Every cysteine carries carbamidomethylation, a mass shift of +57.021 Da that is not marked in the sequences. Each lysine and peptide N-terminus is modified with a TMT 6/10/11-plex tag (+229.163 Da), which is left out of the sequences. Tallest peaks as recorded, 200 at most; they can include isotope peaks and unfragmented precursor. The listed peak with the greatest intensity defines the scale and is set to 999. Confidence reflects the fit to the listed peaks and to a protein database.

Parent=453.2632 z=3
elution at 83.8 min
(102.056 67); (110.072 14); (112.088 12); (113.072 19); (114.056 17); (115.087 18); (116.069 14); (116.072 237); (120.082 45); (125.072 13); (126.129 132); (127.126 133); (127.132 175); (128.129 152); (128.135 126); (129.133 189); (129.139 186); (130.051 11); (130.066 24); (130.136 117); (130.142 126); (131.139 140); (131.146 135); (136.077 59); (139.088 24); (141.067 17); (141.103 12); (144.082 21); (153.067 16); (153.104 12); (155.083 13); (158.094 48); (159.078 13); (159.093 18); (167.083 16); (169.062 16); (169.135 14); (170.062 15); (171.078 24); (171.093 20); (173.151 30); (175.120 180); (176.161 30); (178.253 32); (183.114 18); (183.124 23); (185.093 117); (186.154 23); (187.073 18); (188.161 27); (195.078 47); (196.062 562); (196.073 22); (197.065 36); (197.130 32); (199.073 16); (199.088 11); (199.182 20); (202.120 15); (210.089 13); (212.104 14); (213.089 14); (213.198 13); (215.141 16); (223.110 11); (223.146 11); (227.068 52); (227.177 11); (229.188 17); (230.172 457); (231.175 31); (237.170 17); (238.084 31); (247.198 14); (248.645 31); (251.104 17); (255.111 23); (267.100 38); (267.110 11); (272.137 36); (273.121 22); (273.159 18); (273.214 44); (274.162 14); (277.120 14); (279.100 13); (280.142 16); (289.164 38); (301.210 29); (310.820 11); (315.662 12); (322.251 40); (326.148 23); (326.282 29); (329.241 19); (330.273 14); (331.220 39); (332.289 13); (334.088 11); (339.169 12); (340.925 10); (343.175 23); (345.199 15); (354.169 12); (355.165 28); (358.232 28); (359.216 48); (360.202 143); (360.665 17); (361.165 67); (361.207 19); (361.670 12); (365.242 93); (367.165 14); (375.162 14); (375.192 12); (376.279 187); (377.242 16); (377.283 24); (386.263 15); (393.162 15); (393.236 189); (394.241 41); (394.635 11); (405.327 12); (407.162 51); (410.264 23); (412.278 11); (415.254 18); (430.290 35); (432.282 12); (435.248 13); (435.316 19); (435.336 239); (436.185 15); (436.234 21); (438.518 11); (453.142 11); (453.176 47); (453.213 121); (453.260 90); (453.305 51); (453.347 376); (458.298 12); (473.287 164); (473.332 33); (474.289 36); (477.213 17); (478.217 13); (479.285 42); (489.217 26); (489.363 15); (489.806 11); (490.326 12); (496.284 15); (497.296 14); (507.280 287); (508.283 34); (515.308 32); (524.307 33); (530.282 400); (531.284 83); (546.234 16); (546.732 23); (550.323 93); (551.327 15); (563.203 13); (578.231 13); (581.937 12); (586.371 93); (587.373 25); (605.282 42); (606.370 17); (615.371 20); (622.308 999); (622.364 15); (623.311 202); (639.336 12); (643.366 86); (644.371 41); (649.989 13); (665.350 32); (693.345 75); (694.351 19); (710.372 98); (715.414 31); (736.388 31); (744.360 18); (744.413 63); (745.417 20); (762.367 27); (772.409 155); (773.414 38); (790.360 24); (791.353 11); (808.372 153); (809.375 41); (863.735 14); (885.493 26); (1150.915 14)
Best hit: AGGDLELLANR [0.99]
Formula: C55[13C]4H101N16[15N]O19 | Error: +8.3 ppm | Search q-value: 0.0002 | Species: Desulfitobacterium hafniense | Measured neutral mass: 1356.768 Da
Explained peaks:
- 175.12: y1
- 289.16: y2
- 360.20: y3
- 473.29: y4
- 586.37: y5
- 715.41: y6
- 301.21: b1
- 358.23: b2
- 415.25: b3
- 530.28: b4
- 643.37: b5
- 772.41: b6
- 885.49: b7
- 158.09: y1-NH3
- 272.14: y2-NH3
- 343.18: y3-NH3
- 273.21: a1
- 615.37: a5
- 744.41: a6
- 453.26: prec^3
- 102.06: E immonium
- 112.09: R-NH3 immonium
- 230.17: intact tag
- 126.13: reporter ion
- 127.13: reporter ion
- 127.13: reporter ion
- 128.13: reporter ion
- 128.14: reporter ion
- 129.13: reporter ion
- 129.14: reporter ion
- 130.14: reporter ion
- 130.14: reporter ion
- 131.14: reporter ion
- 131.15: reporter ion
- 231.18: intact tag isotope
- 361.21: y3 isotope
- 474.29: y4 isotope
- 531.28: b4 isotope
- 587.37: y5 isotope
- 644.37: b5 isotope
- 745.42: a6 isotope
- 773.41: b6 isotope

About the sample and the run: Source species: Desulfitobacterium hafniense DCB-2. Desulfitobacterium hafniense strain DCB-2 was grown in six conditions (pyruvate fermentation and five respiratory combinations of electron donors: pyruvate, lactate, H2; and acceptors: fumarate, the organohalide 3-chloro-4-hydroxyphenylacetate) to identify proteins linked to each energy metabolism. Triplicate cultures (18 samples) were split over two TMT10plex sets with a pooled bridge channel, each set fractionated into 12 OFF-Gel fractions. Conditions of this sample: strain: DCB-2; material: cells; extract: OFF-Gel peptide fraction; fraction: 01. Protein digestion was performed with trypsin. For these measurements the instrument was Orbitrap Fusion Lumos and fragmentation was done by HCD.